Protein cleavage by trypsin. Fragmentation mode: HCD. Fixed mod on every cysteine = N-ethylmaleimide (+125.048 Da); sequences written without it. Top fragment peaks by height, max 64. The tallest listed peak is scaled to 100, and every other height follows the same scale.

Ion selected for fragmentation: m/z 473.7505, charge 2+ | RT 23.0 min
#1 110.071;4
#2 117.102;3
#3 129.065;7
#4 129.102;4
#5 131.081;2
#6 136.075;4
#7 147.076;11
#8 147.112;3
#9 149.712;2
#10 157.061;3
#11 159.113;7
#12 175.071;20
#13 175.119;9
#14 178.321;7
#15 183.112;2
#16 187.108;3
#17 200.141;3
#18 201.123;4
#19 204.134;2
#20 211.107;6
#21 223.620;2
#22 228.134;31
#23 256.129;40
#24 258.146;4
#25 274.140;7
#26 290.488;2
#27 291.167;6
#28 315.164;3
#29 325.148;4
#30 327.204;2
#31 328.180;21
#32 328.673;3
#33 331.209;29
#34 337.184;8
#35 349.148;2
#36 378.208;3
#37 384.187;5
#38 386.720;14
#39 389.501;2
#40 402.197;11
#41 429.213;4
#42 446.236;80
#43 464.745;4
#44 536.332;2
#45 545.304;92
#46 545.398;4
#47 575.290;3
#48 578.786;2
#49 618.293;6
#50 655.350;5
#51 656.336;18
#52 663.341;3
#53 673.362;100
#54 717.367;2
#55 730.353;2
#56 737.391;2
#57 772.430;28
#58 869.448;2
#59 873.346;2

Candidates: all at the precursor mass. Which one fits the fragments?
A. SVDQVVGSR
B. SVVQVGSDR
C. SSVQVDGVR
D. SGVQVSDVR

The answer is C. Matched fragment ions of the b and y series: 2 for A, 2 for B, 12 for C and 1 for D.

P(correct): 99%
Ions assigned: 673.362 = y6; 545.304 = y5; 446.236 = y4; 256.129 = b3-H2O; 228.134 = internal-VQ; 331.209 = y3; 772.430 = y7; 328.180 = y6-H2O++; 175.071 = b2; 656.336 = y6-NH3; 386.720 = y7++; 402.197 = b4; 147.076 = a2; 175.119 = y1; 337.184 = y6++; 274.140 = b3; 159.113 = internal-SV-CO; 384.187 = b4-H2O; 655.350 = y6-H2O; 429.213 = y4-NH3; 464.745 = precursor-H2O++; 378.208 = y7-NH3++; 187.108 = internal-SV; 157.061 = b2-H2O; 315.164 = internal-SVQ; 328.673 = y6-NH3++; 200.141 = internal-VQ-CO; 327.204 = internal-VQV; 223.620 = y4++